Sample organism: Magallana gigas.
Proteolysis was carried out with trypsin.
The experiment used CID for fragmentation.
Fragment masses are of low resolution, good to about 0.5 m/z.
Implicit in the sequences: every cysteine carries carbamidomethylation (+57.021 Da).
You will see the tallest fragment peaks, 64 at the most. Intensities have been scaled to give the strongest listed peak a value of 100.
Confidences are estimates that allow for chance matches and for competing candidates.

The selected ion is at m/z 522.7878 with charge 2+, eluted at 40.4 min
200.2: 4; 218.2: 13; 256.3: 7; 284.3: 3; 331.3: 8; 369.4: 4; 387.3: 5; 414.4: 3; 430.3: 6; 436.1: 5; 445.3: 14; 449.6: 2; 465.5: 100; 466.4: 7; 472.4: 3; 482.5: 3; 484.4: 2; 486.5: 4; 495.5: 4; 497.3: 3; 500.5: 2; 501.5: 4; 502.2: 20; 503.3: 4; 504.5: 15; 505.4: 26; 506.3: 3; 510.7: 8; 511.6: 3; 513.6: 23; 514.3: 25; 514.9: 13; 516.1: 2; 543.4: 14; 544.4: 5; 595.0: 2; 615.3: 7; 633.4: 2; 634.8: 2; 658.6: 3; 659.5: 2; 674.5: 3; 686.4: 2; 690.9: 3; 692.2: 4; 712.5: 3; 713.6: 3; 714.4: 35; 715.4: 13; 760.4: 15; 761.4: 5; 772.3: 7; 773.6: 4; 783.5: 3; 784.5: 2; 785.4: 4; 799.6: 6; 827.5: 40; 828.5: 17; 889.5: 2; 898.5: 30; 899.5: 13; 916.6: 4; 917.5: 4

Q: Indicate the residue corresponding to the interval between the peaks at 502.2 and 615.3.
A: The gap comes to 113.1. The residue that fits is leucine or isoleucine (L/I), residue mass 113.1.

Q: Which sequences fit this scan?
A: DRDDLVIAK (99%)

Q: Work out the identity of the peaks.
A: 218.2 (y2 +AK), 331.3 (y3 +I), 430.3 (y4 +V), 543.4 (y5 +L), 465.5 (y8^2+ +RDD), 502.2 (b4), 615.3 (b5 +L), 714.4 (b6 +V), 827.5 (b7 +I), 898.5 (b8 +A), 200.2 (y2-18), 686.4 (a6), 513.6 (p-18^2+), 503.3 (b4 iso1), 544.4 (y5 iso1), 715.4 (b6 iso1), 828.5 (b7 iso1), 899.5 (b8 iso1)

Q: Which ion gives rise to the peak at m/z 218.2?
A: Identity of m/z 218.2: y2 - the last 2 residues (AK), charge 1+.

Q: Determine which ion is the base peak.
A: The ion y8^2+ accounts for m/z 465.5: the last 8 residues (RDDLVIAK), charge 2+.

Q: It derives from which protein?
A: Protein disulfide-isomerase (A0A8W8IB15), residues 411 to 419 (not unique: other genes encoding it, 4).